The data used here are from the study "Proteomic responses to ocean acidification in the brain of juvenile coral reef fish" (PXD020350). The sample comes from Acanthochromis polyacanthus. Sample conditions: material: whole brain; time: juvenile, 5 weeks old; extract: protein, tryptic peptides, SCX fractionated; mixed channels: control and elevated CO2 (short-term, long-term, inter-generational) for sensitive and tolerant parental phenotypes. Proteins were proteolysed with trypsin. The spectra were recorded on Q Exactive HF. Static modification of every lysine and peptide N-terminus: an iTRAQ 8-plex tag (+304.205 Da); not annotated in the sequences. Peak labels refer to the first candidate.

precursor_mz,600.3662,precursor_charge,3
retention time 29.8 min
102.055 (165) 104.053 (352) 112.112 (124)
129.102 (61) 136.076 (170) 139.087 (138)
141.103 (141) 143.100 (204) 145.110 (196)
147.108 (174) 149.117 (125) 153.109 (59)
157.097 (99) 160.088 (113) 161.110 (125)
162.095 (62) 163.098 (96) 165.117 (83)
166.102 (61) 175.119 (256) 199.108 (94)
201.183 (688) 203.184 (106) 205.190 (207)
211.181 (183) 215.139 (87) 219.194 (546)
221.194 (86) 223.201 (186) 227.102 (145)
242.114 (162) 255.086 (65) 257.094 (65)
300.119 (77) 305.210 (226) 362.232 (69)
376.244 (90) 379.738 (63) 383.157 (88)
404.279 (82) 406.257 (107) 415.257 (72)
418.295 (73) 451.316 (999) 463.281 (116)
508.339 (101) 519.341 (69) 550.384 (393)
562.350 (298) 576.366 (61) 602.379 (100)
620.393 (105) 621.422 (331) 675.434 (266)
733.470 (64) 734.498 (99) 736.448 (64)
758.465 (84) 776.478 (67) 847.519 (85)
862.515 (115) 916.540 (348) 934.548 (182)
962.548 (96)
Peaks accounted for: {"y1": 451.316, "y2": 550.384, "y3": 621.422, "y4": 734.498, "b1": 362.232, "b2": 463.281, "b3": 562.350, "b4": 675.434, "b5": 776.478, "b6": 847.519, "b7": 934.548, "b5-H2O": 758.465, "b7-H2O": 916.540, "int TVLT": 415.257, "immonium M": 104.053, "tag ion": 305.210}
Match: GTVLTASMLAVK (confident, 99%)
Theoretical neutral mass: 1798.0848 Da | Precursor mass error: -4.4 ppm | Explained intensity: 38% | From protein: N-acetylneuraminate-9-phosphate synthase (A0A3Q1FQH6) | Location: 304-315